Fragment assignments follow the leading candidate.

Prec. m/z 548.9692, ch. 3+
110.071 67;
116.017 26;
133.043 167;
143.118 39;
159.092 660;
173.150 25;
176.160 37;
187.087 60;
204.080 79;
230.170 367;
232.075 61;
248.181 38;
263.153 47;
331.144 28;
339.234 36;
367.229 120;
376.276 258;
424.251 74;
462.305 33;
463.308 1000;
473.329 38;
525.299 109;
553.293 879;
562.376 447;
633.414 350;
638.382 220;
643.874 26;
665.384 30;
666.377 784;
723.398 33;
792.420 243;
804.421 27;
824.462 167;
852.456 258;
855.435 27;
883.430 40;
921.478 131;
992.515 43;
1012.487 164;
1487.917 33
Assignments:
376.276 → y1 +K(tmt)
463.308 → y2 +S
562.376 → y3 +V
633.414 → y4 +A
367.229 → b1 +(tmt)-H
424.251 → b2 +G
553.293 → b3 +E
666.377 → b4 +L
852.456 → b5 +W
1012.487 → b6 +C(cam)
339.234 → a1
525.299 → a3
638.382 → a4
824.462 → a5
204.080 → internal C(cam)A-28
232.075 → internal C(cam)A
331.144 → internal C(cam)AV
110.071 → H immonium
133.043 → C(cam) immonium
159.092 → W immonium
230.170 → whole tag
Top candidate: (tmt)-HGELWC(cam)AVSK(tmt)
How sure: 99%
Modified residues: a TMT 6/10/11-plex tag on the N-terminus, carbamidomethylation on C6 and a TMT 6/10/11-plex tag on K10
Monoisotopic mass: 1643.8859 Da
Precursor error: -0.1 ppm
Backbone bonds with an ion: 9 of 9
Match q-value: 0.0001
From protein: Pre-mRNA-processing factor 6 (PRPF6, O94906)
Protein positions: 908-917
Taxon: Homo sapiens
Measured neutral mass: 1643.886 Da
Stretches of unproven order: none

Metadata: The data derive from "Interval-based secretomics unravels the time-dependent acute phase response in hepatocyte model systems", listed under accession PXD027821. Origin (species): Homo sapiens. Digest: trypsin. Instrument of acquisition: Q Exactive.